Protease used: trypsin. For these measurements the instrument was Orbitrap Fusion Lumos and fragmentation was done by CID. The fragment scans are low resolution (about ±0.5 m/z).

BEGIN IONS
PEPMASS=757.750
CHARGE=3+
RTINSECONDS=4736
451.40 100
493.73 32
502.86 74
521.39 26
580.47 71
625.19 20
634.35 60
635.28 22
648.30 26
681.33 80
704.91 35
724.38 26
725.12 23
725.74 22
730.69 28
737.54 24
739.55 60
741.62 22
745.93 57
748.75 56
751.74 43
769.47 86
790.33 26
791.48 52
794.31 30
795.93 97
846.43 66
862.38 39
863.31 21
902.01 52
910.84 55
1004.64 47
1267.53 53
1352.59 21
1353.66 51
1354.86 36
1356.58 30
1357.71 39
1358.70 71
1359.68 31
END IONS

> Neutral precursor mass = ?
Taking the proton mass 1.00728 off the m/z and then multiplying by 3 gives 2270.228 Da.

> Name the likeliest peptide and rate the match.
[+304.2071]-DTFTPSGQEPILTEK[+304.2071], almost certain, 99%

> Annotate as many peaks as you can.
y1 (451.40) | y6^2+ (502.86) | b2 (521.39) | y2 (580.47) | b9-H2O^2+ (625.19) | b9^2+ (634.35) | y3 (681.33) | b11-H2O^2+ (730.69) | b11^2+ (739.55) | b4 (769.47) | y4 or y12-NH3^2+ (794.31) | b12^2+ (795.93) | b13^2+ (846.43) | b14-H2O^2+ (902.01) | b14^2+ (910.84) | y6 (1004.64) | b9 (1267.53)